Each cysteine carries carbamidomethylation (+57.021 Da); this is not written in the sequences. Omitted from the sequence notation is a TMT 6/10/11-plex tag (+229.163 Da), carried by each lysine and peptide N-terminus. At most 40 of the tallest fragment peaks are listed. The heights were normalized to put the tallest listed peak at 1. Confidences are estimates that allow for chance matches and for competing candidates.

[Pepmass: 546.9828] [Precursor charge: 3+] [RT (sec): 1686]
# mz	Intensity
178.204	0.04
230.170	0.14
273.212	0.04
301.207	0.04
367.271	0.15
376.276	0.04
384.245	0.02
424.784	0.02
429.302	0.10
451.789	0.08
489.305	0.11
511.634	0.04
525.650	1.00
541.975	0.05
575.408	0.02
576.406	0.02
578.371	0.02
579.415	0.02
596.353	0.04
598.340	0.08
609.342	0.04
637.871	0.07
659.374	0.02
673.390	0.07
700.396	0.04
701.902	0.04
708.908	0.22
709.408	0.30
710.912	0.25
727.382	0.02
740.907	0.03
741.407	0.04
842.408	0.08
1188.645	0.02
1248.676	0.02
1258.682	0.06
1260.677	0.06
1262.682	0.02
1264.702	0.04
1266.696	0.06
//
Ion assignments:
cleaved tag 230.170
a1 273.212
b1 301.207
y2²⁺ 367.271
y1 376.276
b2-CH4SO 384.245
y3²⁺ 424.784
y4²⁺ 489.305
parent-CH4SO³⁺ 525.650
y6²⁺ 596.353
b4-CH4SO 598.340
b5-CH4SO 727.382
b6-CH4SO 842.408
Assignment: AM(ox)VDEDKK - 90%
Modified residues: oxidation on M2
Explained intensity: 50%
Protein match: Regucalcin (Rgn, Q64374)
Location: 91-98
Cleavage: one end was not made by the enzyme
Residues the ladder does not order: V3-D4

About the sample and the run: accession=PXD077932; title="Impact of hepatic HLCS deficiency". The sample derives from Mus musculus. The sample: run type: fraction series; material: liver; genotype: Hlcs floxed; time: 24 h fasted; tmt mix: eGFP-injected control and iCre-injected Hlcs liver knockout; fraction: 13. Digestion was done with trypsin. Instrument: Orbitrap Fusion Lumos; fragmentation: HCD.